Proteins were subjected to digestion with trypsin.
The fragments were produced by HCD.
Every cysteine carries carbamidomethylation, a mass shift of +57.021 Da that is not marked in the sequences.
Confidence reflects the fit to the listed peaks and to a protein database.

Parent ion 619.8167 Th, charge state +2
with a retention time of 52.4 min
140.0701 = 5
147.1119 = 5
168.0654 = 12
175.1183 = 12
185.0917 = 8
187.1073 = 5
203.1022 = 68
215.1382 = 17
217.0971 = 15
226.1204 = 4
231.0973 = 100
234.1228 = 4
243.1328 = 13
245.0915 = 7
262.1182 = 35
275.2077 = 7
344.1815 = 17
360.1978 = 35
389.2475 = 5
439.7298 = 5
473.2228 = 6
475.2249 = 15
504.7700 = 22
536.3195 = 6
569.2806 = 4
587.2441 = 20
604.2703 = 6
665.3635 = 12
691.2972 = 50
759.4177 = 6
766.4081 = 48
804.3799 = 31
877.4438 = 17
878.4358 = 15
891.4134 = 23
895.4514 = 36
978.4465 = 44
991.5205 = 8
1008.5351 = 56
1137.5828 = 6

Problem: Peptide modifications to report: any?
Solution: Negative.

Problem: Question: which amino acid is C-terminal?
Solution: K, that is, lysine.

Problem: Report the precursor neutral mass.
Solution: From (m/z − 1.00728) × 2 we get 1237.619 Da.

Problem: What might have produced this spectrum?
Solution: TELETEFNKK - confident

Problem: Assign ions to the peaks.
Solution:
147.1119	y(1) +K
275.2077	y(2) +K
389.2475	y(3) +N
536.3195	y(4) +F
665.3635	y(5) +E
766.4081	y(6) +T
895.4514	y(7) +E
1008.5351	y(8) +L
504.7700	y(8)++
1137.5828	y(9) +E
231.0973	b(2) +TE
344.1815	b(3) +L
473.2228	b(4) +E
877.4438	y(7)-H2O
203.1022	a(2)
215.1382	internal EL-CO
243.1328	internal EL
Probable co-eluting peptide: FNSSLSEDGQR (2+), giving y(1) 175.1183, b(2) 262.1182, y(3) 360.1978, y(4) 475.2249, y(5) 604.2703, y(6) 691.2972, y(7) 804.3799, y(8) 891.4134, y(9) 978.4465